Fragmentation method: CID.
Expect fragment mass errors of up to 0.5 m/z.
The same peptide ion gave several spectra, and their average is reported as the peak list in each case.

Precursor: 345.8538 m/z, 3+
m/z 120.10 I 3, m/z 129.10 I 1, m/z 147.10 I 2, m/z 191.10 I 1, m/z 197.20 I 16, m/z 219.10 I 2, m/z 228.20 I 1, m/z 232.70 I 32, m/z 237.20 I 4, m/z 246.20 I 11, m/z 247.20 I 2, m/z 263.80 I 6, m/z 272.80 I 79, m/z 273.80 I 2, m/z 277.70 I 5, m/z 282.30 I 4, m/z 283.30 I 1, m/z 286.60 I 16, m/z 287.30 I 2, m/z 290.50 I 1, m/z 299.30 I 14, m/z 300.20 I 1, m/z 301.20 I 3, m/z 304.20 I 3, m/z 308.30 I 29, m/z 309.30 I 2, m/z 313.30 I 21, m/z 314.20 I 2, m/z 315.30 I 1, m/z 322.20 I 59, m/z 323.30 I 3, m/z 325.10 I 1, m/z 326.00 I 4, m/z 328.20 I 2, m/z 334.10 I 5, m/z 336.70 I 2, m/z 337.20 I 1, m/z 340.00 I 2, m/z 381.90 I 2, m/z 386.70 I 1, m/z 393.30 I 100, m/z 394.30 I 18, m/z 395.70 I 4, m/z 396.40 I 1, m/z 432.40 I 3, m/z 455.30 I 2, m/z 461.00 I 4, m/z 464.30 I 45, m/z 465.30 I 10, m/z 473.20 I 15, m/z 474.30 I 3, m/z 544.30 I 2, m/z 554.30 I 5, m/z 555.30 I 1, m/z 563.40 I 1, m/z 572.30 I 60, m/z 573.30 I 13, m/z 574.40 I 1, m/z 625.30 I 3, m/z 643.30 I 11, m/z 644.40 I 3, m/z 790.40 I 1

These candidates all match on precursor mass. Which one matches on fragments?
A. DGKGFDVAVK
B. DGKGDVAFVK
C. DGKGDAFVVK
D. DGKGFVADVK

It is B, DGKGDVAFVK.

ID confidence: firm, 99%
Ions assigned: y1 = 147.10 | y2 = 246.20 | y3 = 393.30 | y3++ = 197.20 | y4 = 464.30 | y4++ = 232.70 | y5 = 563.40 | y5++ = 282.30 | y8++ = 432.40 | y9++ = 461.00 | b3 = 301.20 | b5 = 473.20 | b5++ = 237.20 | b6 = 572.30 | b6++ = 286.60 | b7 = 643.30 | b7++ = 322.20 | b8 = 790.40 | b8++ = 395.70 | b6-H2O = 554.30 | b6-H2O++ = 277.70 | b7-H2O = 625.30 | b7-H2O++ = 313.30 | imm(F) = 120.10 | y3 isotope = 394.30 | y4 isotope = 465.30 | b5 isotope = 474.30 | b6 isotope = 573.30 | b7 isotope = 644.40